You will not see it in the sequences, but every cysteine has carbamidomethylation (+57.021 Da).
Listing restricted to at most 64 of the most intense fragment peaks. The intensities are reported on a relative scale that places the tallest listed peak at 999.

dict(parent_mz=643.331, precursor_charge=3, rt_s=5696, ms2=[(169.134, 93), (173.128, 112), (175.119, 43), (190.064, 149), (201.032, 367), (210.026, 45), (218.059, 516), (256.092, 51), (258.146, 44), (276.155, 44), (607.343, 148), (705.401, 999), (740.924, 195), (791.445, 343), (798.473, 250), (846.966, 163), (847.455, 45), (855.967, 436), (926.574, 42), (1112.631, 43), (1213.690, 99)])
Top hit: GCETAPVTADKPAQLIEK
Estimated probability: 0.99
Modified residues: only the fixed ones | Matched intensity: 81% | Species: Pseudomonas putida | Residues whose order the peaks leave open: G1-C2, P6-V7, A9-D10, P12-I16, E17-K18
Peak labels: 276.16 is y2 | 798.47 is y7 | 926.57 is y8 | 1112.63 is y10 | 607.34 is y11^2 | 705.40 is y13^2 | 740.92 is y14^2 | 791.45 is y15^2 | 855.97 is y16^2 | 218.06 is b2 | 258.15 is y2-H2O | 846.97 is y16-H2O^2 | 847.46 is y16-NH3^2 | 190.06 is a2

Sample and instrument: Sample: Pseudomonas putida KT2440. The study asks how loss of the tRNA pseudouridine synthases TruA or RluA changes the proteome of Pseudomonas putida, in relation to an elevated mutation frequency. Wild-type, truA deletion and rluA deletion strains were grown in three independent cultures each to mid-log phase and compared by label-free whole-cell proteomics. Conditions of this sample: strain: PaW85 (KT2440 isogenic); material: whole cells; genotype: wild type; medium: M9 glucose + casamino acids; time: mid-log phase. Protein digestion was performed with trypsin. Measured on LTQ Orbitrap XL.